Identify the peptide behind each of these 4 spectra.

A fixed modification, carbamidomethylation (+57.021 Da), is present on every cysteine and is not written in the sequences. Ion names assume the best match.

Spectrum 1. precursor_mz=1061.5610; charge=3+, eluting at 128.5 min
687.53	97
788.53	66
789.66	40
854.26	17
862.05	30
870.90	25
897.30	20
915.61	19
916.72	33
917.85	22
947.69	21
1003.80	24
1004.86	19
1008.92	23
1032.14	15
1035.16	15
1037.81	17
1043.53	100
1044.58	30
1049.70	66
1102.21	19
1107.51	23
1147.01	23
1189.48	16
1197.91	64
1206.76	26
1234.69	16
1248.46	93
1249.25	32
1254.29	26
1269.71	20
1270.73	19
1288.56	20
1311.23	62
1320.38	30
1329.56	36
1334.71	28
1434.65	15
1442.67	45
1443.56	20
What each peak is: 687.53 is y6, 788.53 is y7 +T, 870.90 is y17++, 1320.38 is y25++, 1329.56 is b12, 1442.67 is b13 +L, 1248.46 is b24++, 862.05 is y17-H2O++, 1189.48 is b23-H2O++, 1288.56 is y13 or b25-H2O++, 789.66 is y7 isotope, 1443.56 is b13 isotope
Peptide candidates:
#1 TSQQVLTNMVQVLPELIGGSADLTPSNLTR - very likely
Stretches of unproven order: T1-V5, L6-V12, P14-L23, P25-R30

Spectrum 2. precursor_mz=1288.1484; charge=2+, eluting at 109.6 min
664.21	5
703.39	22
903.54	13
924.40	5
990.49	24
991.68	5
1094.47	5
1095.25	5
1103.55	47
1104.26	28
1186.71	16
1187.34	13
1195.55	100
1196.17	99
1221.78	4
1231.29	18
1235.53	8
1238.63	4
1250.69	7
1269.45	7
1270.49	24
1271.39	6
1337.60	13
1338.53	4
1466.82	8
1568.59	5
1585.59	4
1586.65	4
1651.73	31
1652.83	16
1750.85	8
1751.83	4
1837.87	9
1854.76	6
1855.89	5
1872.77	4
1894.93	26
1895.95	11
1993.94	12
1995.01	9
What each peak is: 703.39 is y6, 903.54 is y8 +SI, 990.49 is y9 +S, 1103.55 is y10 +L, 1250.69 is y11 +F, 1337.60 is y12 +S, 1466.82 is y13 +E, 1651.73 is y15 +GQ, 1750.85 is y16 +V, 1837.87 is y17 +S, 1894.93 is y18 +G, 1993.94 is y19 +V, 1195.55 is y23++, 1231.29 is y24++ +A, 924.40 is b10, 1238.63 is b13 +GQE, 1585.59 is b16 +SFL, 1872.77 is b19 +SSI, 1094.47 is y21-H2O++, 1186.71 is y23-H2O++, 664.21 is b7-NH3, 1568.59 is b16-NH3, 1854.76 is b19-H2O, 991.68 is y9 isotope, 1338.53 is y12 isotope, 1586.65 is b16 isotope, 1652.83 is y15 isotope, 1751.83 is y16 isotope, 1895.95 is y18 isotope, 1995.01 is y19 isotope
Peptide candidates:
#1 NAPSPDVGSVGQESFLSSISNTLIR - near certain
Stretches of unproven order: P3-D6, G11-Q12, S18-I19, S20-R25

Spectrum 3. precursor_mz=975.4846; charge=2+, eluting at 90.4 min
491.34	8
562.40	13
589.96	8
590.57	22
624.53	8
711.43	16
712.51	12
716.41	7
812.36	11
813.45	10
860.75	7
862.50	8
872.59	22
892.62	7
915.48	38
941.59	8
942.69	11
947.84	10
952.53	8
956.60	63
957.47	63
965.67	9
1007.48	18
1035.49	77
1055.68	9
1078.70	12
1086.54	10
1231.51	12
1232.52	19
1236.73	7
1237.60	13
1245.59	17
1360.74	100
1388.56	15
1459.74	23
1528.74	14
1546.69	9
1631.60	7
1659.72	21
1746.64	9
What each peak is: 491.34 is y5, 590.57 is y6 +V, 915.48 is y9 +PLD, 1078.70 is y10 +Y, 1388.56 is y12 +YF, 562.40 is b4, 872.59 is b6 +YF, 1035.49 is b7 +Y, 1245.59 is b9 +PL, 1360.74 is b10 +D, 1459.74 is b11 +V, 1546.69 is b12 +S, 1659.72 is b13 +I, 1746.64 is b14 +S, 1528.74 is b12-H2O, 1007.48 is a7
Peptide candidates:
#1 REFEYFYPLDVSISGK - near certain
Stretches of unproven order: R1-E4, Y5-F6, P8-L9, G15-K16

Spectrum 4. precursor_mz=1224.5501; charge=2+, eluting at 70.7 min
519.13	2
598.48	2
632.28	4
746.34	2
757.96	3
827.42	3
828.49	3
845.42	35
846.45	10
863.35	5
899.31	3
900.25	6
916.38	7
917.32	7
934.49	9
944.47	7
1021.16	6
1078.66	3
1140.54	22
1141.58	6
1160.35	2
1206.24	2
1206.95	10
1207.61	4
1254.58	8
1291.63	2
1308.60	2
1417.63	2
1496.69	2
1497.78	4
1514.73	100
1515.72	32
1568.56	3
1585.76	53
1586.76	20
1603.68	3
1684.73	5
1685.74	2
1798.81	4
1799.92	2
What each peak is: 944.47 is y8, 1140.54 is y10 +PV, 1254.58 is y11 +N, 1417.63 is y12 +Y, 1514.73 is y13 +P, 757.96 is y13++, 1585.76 is y14 +A, 1684.73 is y15 +V, 1798.81 is y16 +N, 1021.16 is y18++ +EL, 1078.66 is y19++ +D, 1160.35 is y20++ +Y, 863.35 is b7, 934.49 is b8 +A, 1308.60 is b11 +PYN, 1603.68 is b14 +PVV, 827.42 is y7-H2O, 1496.69 is y13-H2O, 1497.78 is y13-NH3, 519.13 is b4-H2O, 632.28 is b5-H2O, 746.34 is b6-H2O, 916.38 is b8-H2O, 1291.63 is b11-NH3, 845.42 is y7 or b7-H2O, 1141.58 is y10 isotope, 1515.72 is y13 isotope, 1685.74 is y15 isotope, 1799.92 is y16 isotope
Peptide candidates:
#1 EYDELNVAPYNPVVCSGPHCK - near certain
Stretches of unproven order: E4-L5, P12-V13, C15-K21

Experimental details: Taxonomy: Saccharomyces cerevisiae. The study seeks yeast proteins whose older copies are preferentially retained by mother cells at division, which may contribute to replicative aging. Virgin G1 cells were grown through one synchronized cycle while newly synthesized proteins were labelled with stable-isotope amino acids; mother and daughter cells were then separated and their proteomes analysed in three datasets, each fractionated. The protease here was trypsin. Instrument | LTQ Orbitrap. Expect fragment mass errors of up to 0.5 m/z.